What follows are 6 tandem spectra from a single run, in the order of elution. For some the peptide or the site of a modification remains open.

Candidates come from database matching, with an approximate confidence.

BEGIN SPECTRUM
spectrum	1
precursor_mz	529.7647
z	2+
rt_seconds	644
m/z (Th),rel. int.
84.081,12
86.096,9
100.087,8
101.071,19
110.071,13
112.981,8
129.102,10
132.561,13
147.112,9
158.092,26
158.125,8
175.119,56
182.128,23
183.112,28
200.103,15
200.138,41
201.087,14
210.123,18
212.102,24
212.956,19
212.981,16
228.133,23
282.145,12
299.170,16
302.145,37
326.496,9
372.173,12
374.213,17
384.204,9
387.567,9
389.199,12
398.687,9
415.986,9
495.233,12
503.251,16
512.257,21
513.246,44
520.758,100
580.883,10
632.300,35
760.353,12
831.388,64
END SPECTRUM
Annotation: a1+ (101.071), y1-NH3+ (158.092), y1+ (175.119), internal AQ (200.103), a2+ (200.138), internal EA (201.087), b2-H2O+ (210.123), b2+ (228.133), b3-NH3+ (282.145), b3+ (299.170), y6-NH3++ (372.173), y3+ (374.213), y4+ (503.251), parent-H2O++ (520.758), y5+ (632.300), y6+ (760.353), y7+ (831.388)
Plausible peptides:
  QVAQQ[Deamidated]EAQR, 95%
Precursor error: -0.4 ppm; Share of listed intensity explained: 57%; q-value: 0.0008; Order not fixed by the main ion series: Q1-V2, A7-Q8

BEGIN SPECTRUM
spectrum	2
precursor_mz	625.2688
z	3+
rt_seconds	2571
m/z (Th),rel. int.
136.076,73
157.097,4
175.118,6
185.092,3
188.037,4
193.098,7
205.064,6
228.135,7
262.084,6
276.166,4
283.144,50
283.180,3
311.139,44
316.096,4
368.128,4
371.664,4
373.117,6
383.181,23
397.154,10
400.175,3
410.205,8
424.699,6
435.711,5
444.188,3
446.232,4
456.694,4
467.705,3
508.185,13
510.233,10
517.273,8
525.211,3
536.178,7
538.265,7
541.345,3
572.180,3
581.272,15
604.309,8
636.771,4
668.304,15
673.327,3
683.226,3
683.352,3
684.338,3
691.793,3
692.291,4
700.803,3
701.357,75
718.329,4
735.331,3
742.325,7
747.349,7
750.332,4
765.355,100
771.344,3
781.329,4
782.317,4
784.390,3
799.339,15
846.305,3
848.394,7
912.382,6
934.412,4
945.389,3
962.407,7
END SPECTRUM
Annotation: immonium Y (136.076), internal PS-CO (157.097), y1+ (175.118), internal PS (185.092), internal VQ (228.135), y2+ (276.166), a2+ (283.144), b2+ (311.139), y7++ (383.181), b3+ (410.205), y4-CH4SO+ (446.232), y4+ (510.233), y5-CH4SO+ (517.273), b4+ (538.265), y5+ (581.272), y6+ (668.304), y7-CH4SO+ (701.357), y7-H2O+ (747.349), y7+ (765.355)
Plausible peptides:
  YFVQGMGYM[Dioxidation]PSASM[Oxidation]TR, 90%
Precursor error: +0.0 ppm; Share of listed intensity explained: 68%; Order not fixed by the main ion series: Y1-F2, G5-M9, S13-M14

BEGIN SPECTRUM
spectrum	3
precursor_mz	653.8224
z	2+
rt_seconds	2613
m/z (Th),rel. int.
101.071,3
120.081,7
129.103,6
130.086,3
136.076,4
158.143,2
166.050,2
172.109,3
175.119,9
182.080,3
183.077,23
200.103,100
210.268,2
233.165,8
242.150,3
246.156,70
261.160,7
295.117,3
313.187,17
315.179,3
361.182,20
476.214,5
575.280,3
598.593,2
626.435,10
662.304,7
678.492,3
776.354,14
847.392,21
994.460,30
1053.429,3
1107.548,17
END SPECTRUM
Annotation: immonium Q (101.071), immonium F (120.081), a2+ (172.109), y1+ (175.119), b2-NH3+ (183.077), b2+ (200.103), internal IF-CO (233.165), internal QI (242.150), y2+ (246.156), internal IF (261.160), b3+ (313.187), y3+ (361.182), y4+ (476.214), y5+ (575.280), y7+ (776.354), y8+ (847.392), y9+ (994.460), y10+ (1107.548)
Plausible peptides:
  AQIFANSVDN[Deamidated]AR, 99%
Precursor error: -0.8 ppm; Share of listed intensity explained: 87%; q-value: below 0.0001; Order not fixed by the main ion series: A1-Q2, N6-S7

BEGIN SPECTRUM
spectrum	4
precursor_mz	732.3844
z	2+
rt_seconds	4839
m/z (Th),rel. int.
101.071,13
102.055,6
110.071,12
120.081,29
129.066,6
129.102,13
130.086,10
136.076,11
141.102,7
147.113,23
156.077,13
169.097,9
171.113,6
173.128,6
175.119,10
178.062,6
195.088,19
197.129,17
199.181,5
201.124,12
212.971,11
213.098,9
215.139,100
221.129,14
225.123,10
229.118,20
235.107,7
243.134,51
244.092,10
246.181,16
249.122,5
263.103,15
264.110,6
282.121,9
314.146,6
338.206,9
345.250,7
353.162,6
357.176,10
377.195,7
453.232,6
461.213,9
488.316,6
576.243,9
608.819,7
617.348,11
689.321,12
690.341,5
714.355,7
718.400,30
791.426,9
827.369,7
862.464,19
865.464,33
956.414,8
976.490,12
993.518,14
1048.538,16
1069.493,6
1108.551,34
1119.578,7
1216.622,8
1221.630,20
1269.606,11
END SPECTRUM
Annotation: immonium Q (101.071), a1+ (102.055), immonium F (120.081), y1-H2O+ (129.102), y1-NH3+ (130.086), y1+ (147.113), internal LD-CO (201.124), a2+ (215.139), internal FT-CO (221.129), b2-H2O+ (225.123), internal LD (229.118), b2+ (243.134), internal DQ (244.092), y2+ (246.181), internal FT (249.122), b3-H2O+ (338.206), y3+ (345.250), internal LDQ (357.176), b4-H2O+ (453.232), y5+ (617.348), y6+ (718.400), y7+ (865.464), y8-NH3+ (976.490), y8+ (993.518), y9+ (1108.551), y10+ (1221.630)
Plausible peptides:
  EILDQFTEE[Methyl]VVK, 70%
  EILDQFTE[Methyl]EVVK, 15%
Positional isomers that this scan does not fully resolve.

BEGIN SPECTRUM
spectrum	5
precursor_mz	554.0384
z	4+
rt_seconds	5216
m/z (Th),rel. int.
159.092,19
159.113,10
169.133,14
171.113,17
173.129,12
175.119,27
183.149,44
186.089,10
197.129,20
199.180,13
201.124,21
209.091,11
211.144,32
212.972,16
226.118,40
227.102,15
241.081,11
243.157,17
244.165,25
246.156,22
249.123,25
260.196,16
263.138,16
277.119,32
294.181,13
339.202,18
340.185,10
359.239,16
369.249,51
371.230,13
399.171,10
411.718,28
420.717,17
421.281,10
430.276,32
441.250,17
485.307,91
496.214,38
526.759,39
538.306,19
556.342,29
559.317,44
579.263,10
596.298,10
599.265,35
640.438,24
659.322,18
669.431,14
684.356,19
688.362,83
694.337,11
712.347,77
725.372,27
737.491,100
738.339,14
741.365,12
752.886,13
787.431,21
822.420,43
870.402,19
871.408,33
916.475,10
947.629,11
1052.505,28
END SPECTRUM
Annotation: none made
Plausible peptides: unidentified

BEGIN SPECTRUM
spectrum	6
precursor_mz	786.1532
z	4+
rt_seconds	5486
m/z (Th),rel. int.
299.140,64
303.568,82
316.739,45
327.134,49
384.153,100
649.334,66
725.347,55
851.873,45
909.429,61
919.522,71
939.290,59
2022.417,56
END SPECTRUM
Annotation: a2+ (299.140), b2+ (327.134), b3+ (384.153), y6+ (649.334), b6+ (725.347), b8+ (909.429)
Plausible peptides:
  YYGILDPSMIANGLITLIEDDALNGAIM[Oxidation]K at M+1, 50%
  YYGILDPSMIAN[Deamidated]GLITLIEDDALNGAIM[Oxidation]K, 10%
  something else, 40%
Either deamidation, or the instrument picked a heavier isotope.

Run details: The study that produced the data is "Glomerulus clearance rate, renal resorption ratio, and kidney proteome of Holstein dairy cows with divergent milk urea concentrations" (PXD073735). organism=Bos taurus. Protease for the digest: trypsin. Acquired on Q Exactive HF.